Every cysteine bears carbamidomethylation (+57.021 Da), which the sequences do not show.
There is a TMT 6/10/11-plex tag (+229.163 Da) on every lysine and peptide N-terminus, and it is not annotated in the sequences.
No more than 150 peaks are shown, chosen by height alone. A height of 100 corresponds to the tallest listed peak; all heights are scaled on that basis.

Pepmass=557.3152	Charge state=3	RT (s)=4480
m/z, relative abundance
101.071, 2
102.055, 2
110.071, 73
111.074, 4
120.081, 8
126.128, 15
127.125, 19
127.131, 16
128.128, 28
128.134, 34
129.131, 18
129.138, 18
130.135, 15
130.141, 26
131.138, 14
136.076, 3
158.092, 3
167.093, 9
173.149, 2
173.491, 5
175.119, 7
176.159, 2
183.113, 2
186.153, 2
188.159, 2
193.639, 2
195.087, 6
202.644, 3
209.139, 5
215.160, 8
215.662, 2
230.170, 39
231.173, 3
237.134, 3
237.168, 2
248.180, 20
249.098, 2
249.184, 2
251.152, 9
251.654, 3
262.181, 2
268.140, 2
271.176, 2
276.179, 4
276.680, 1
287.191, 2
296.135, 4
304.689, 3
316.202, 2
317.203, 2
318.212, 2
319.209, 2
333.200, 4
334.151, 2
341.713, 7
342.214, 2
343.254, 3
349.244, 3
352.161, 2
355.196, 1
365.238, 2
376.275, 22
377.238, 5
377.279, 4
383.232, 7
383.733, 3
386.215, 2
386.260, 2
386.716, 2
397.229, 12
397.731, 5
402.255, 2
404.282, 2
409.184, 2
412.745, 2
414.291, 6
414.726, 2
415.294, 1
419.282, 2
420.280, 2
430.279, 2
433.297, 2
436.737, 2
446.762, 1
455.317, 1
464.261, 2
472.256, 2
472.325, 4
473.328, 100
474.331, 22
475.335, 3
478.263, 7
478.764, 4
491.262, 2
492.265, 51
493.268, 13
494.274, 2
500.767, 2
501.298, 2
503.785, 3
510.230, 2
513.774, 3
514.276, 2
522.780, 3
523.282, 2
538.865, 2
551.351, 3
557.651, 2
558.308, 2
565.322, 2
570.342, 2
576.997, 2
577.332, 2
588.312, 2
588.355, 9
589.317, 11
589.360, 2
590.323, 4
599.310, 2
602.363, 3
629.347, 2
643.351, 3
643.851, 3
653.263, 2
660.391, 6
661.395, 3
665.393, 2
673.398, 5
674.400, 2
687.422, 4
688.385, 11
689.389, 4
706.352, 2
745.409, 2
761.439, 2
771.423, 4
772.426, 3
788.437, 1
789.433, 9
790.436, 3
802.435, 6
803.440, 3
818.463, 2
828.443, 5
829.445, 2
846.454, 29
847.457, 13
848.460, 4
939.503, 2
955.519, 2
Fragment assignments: 376.275 y1 +K, 473.328 y2 +P, 237.168 y2²⁺, 588.355 y3 +D, 687.422 y4 +V, 412.745 y5²⁺ +H, 377.238 b1 +F, 492.265 b2 +D, 589.317 b3 +P, 688.385 b4 +V, 789.433 b5 +T, 846.454 b6 +G, 599.310 b9²⁺ +HVD, 455.317 y2-H2O, 570.342 y3-H2O, 771.423 b5-H2O, 828.443 b6-H2O, 349.244 a1, 660.391 a4, 761.439 a5, 818.463 a6, 167.093 int(GH-CO), 195.087 int(GH), 209.139 int(HV-CO), 237.134 int(HV), 296.135 int(TGH), 352.161 int(HVD), 355.196 int(PVTG), 409.184 int(GHVD), 110.071 Imm-H, 120.081 Imm-F, 230.170 tag ion, 126.128 reporter, 127.125 reporter, 127.131 reporter, 128.128 reporter, 128.134 reporter, 129.131 reporter, 129.138 reporter, 130.135 reporter, 130.141 reporter, 131.138 reporter, 111.074 Imm-H+i, 231.173 tag ion+i, 377.279 y1+i, 474.331 y2+i, 475.335 y2+2i, 493.268 b2+i, 494.274 b2+2i, 589.360 y3+i, 590.323 b3+i, 661.395 a4+i, 689.389 b4+i, 772.426 b5-H2O+i, 790.436 b5+i, 829.445 b6-H2O+i, 847.457 b6+i, 848.460 b6+2i
Best candidate: FDPVTGHVDPK
Confidence: secure, 99%
Modified residues: only the fixed ones | Molecular formula: C71[13C]8H122N16[15N]2O21 | Error: -0.2 ppm | Cleavages seen: 10 of 10 | Precursor neutral mass: 1668.924 Da

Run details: Species of origin: Sus scrofa domesticus. The sample: strain: Large White; material: myocardial tissue. Protease: trypsin. Peptides were fragmented with HCD and the spectra were recorded on Orbitrap Fusion.